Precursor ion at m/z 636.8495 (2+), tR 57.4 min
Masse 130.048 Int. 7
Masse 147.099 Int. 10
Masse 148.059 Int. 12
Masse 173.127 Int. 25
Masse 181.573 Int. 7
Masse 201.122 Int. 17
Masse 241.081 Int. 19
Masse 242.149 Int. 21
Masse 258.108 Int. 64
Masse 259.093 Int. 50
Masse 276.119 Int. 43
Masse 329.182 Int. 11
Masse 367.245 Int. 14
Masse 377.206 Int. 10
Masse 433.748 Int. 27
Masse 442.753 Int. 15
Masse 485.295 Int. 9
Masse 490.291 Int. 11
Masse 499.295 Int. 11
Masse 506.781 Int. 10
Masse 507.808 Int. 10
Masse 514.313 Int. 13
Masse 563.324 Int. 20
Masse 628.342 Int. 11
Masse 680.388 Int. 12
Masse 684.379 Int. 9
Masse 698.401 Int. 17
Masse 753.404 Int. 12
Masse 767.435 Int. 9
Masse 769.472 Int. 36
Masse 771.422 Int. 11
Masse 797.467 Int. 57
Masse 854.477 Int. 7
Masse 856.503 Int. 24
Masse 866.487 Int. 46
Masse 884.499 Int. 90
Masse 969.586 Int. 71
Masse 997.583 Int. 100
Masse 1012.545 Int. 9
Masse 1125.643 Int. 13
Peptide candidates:
1) LPRFPSVSLQE (99%)
Elemental formula: C58H93N15O17; Monoisotopic mass: 1271.6874 Da; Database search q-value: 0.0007; Taxon: Homo sapiens; Precursor neutral mass: 1271.684 Da
Interpreted peaks: y1-H2O at 130.048; y1 at 148.059; SL-CO internal at 173.127; SL internal at 201.122; LQ internal at 242.149; y2-H2O at 258.108; y2-NH3 at 259.093; y2 at 276.119; SLQ internal at 329.182; b3 at 367.245; b8-H2O++ at 433.748; b8++ at 442.753; b9-H2O++ at 490.291; b9++ at 499.295; b4 at 514.313; b10++ at 563.324; p-NH3++ at 628.342; b6-H2O at 680.388; PRFPSV internal at 684.379; b6 at 698.401; a7 at 769.472; b7 at 797.467; a8 at 856.503; b8-H2O at 866.487; b8 at 884.499; a9 at 969.586; b9 at 997.583; b10 at 1125.643

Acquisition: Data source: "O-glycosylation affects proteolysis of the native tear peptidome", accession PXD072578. The biological material was derived from Homo sapiens. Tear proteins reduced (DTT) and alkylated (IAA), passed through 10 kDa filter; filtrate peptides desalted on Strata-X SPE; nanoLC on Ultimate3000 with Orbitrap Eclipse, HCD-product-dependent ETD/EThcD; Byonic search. Experimental condition: material: tear fluid; extract: endogenous peptides (10 kDa filtrate). The peptides went into the measurement without being digested by a protease. Run on Orbitrap Eclipse, fragmented with HCD.